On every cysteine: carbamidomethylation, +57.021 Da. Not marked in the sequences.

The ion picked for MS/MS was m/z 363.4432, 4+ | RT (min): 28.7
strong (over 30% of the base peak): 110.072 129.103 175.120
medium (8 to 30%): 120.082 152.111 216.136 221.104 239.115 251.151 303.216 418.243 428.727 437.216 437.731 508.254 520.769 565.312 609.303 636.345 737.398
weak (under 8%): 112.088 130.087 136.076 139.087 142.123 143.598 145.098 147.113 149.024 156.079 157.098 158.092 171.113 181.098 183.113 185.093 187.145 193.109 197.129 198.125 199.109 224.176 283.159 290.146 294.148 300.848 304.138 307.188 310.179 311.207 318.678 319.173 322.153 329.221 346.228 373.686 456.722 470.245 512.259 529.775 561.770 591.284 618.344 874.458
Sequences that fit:
1. SKLTM(+15.99)HTAFDRK, 99%
Formula: C62H103N19O19S
Calculated monoisotopic mass: 1449.7398 Da
Explained intensity: 69%
Annotated peaks:
y1	147.113
y2	303.216
y2++	152.111
y3	418.243
y4	565.312
y4++	283.159
y5	636.345
y5++	318.678
y6	737.398
y7	874.458
y7++	437.731
y9++	561.770
b2	216.136
b3	329.221
y1-H2O	129.103
y1-NH3	130.087
y2-NH3++	143.598
y5-H2O	618.344
y7-H2O++	428.727
y9-CH4SO++	529.775
b2-H2O	198.125
b2-NH3	199.109
b3-H2O	311.207
b9-H2O++	508.254
internal HT-H2O	221.104
internal HT	239.115
imm. H	110.072
imm. R-NH3	112.088
imm. F	120.082

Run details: Species sampled: Homo sapiens. For digestion, trypsin was used. Spectra were acquired by HCD fragmentation.